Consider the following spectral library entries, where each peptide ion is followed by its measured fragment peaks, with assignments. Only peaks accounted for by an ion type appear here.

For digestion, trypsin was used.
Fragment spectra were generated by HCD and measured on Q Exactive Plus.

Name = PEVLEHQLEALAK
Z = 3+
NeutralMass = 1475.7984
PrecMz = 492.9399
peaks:
102.055  18 (imm E)
110.071  54 (imm H)
129.102  100 (y1-H2O)
130.086  48 (y1-NH3)
147.112  67 (y1)
199.107  40 (a2)
200.138  11 (y2-H2O)
201.123  26 (y2-NH3)
218.149  24 (y2)
227.102  36 (b2)
326.170  13 (b3)
331.234  8 (y3)
353.182  5 (b6^2+)
402.271  15 (y4)
417.209  14 (b7^2+)
455.261  14 (y8^2+)
510.774  6 (y9-H2O^2+)
531.315  10 (y5)
538.272  12 (b9^2+)
568.299  7 (b5)
573.791  9 (b10^2+)
576.324  8 (y10^2+)
625.856  8 (y11^2+)
644.398  15 (y6)
677.360  6 (a6)
681.371  7 (y12-H2O^2+)
690.380  9 (y12^2+)
705.351  7 (b6)
755.430  7 (y7-NH3)
772.454  11 (y7)
909.512  8 (y8)
1146.576  5 (b10)
Reliability: 0.99

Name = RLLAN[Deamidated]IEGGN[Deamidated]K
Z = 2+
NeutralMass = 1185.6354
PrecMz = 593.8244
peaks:
84.045  12 (imm E-H2O)
84.081  56 (imm K-NH3)
86.097  100 (imm L/I)
101.107  7 (imm K)
102.055  21 (imm E)
112.087  6 (imm R-NH3)
129.102  96 (y1-H2O)
130.086  40 (y1-NH3)
147.112  83 (y1)
244.092  4 (internal-EGG)
244.129  5 (y2-H2O)
262.139  13 (y2)
319.157  6 (y3)
376.181  22 (y4)
505.222  6 (y5)
569.339  42 (b5)
584.815  4 (parent-H2O^2+)
585.315  13 (parent-NH3^2+)
618.308  13 (y6)
682.425  9 (b6)
783.473  7 (a7)
811.466  15 (b7)
925.511  8 (b9)
1040.534  23 (b10)
Reliability: 0.98

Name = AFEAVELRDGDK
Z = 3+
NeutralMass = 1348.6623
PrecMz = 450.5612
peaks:
102.055  12 (imm E)
112.087  3 (imm R-NH3)
120.080  100 (imm F)
129.102  45 (y1-H2O)
130.086  25 (y1-NH3)
143.117  20 (internal-AV-CO)
147.112  30 (y1)
171.112  7 (internal-AV)
173.091  10 (internal-EA-CO)
183.076  4 (internal-EA-H2O)
191.117  51 (a2)
201.086  12 (internal-EA)
201.122  7 (internal-VE-CO)
219.112  10 (b2)
229.115  4 (internal-VE)
249.122  8 (internal-FE-CO)
262.139  3 (y2)
277.117  7 (internal-FE)
282.144  3 (internal-EAV-H2O)
300.155  4 (internal-EAV)
302.133  12 (y3-NH3)
319.160  7 (y3)
348.155  3 (b3)
352.189  3 (y6^2+)
416.709  5 (y7^2+)
434.188  2 (y4)
466.243  9 (y8^2+)
501.762  10 (y9^2+)
557.272  14 (y10-H2O^2+)
566.281  7 (y10^2+)
590.289  4 (y5)
685.363  3 (y6-H2O)
703.370  12 (y6)
832.411  17 (y7)
931.484  8 (y8)
1002.512  4 (y9)
Reliability: 0.99

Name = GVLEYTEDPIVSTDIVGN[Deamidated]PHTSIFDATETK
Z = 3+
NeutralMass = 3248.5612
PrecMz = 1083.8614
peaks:
235.119  10 (internal-PH)
237.120  7 (internal-YT-CO)
243.132  34 (internal-LE)
248.159  14 (y2)
265.116  12 (internal-YT)
270.179  32 (b3)
310.210  17 (internal-PIV)
326.169  12 (internal-DPI)
346.122  9 (internal-TED)
359.190  5 (y3-H2O)
371.227  9 (a4)
397.242  7 (internal-PIVS)
399.222  20 (b4)
406.194  10 (y7^2+)
425.238  8 (internal-DPIV)
478.248  9 (y4)
509.184  10 (internal-YTED)
534.291  8 (a5)
549.284  25 (y5)
562.289  6 (b5)
613.317  11 (internal-PIVSTD)
645.317  5 (b6-H2O)
663.332  7 (b6)
664.314  13 (y6)
664.825  9 (y12-H2O^2+)
673.827  16 (y12^2+)
774.352  6 (b7-H2O)
809.382  9 (y15^2+)
811.377  18 (y7)
865.927  7 (y16^2+)
866.425  11 (y16^2+ isotope)
889.384  7 (b8-H2O)
907.388  5 (b8)
923.434  10 (y17^2+)
924.454  11 (y8)
973.962  7 (y18^2+)
1011.492  16 (y9)
1017.483  16 (y19^2+)
1067.020  8 (y20^2+)
1067.519  15 (y20^2+ isotope)
1069.506  7 (b20^2+)
1099.505  10 (b10-H2O)
1112.539  21 (y10)
1163.569  7 (b22^2+)
1172.086  17 (y22^2+)
1172.584  36 (y22^2+ isotope)
1229.606  5 (y23^2+)
1249.599  7 (y11)
1328.636  13 (y12-H2O)
1346.649  100 (y12)
1518.699  23 (y14)
1617.772  18 (y15)
1730.845  11 (y16)
1845.882  12 (y17)
1946.921  7 (y18)
2033.966  13 (y19)
Reliability: 0.98

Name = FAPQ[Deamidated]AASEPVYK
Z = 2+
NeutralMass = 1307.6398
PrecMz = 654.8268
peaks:
102.055  7 (imm E)
120.080  55 (imm F)
129.102  43 (y1-H2O)
130.086  17 (y1-NH3)
136.075  32 (imm Y)
141.101  4 (internal-AP-CO)
147.112  35 (y1)
159.076  3 (internal-AS)
169.097  8 (internal-AP)
169.133  8 (internal-PV-CO)
173.091  5 (internal-Q[Deamidated]A-CO)
191.117  31 (a2)
197.127  9 (internal-PV)
199.069  3 (internal-SE-H2O)
199.107  65 (internal-PQ[Deamidated]-CO)
201.086  4 (internal-Q[Deamidated]A)
217.081  4 (internal-SE)
219.112  15 (b2)
227.101  83 (internal-PQ[Deamidated])
292.163  7 (y2-H2O)
298.138  43 (internal-APQ[Deamidated])
310.174  36 (y2)
314.133  3 (internal-SEP)
359.154  3 (internal-Q[Deamidated]AAS)
360.191  7 (internal-PVY)
369.174  15 (internal-APQ[Deamidated]A)
456.205  3 (internal-PQ[Deamidated]AAS)
506.295  69 (y4)
536.768  9 (y10-H2O^2+)
545.771  61 (y10^2+)
585.246  12 (internal-PQ[Deamidated]AASE)
617.321  3 (y5-H2O)
635.339  7 (y5)
645.818  4 (parent-H2O^2+)
722.369  30 (y6)
793.404  39 (y7)
864.441  100 (y8)
975.476  10 (y9-H2O)
993.483  50 (y9)
1090.534  20 (y10)
Reliability: 0.99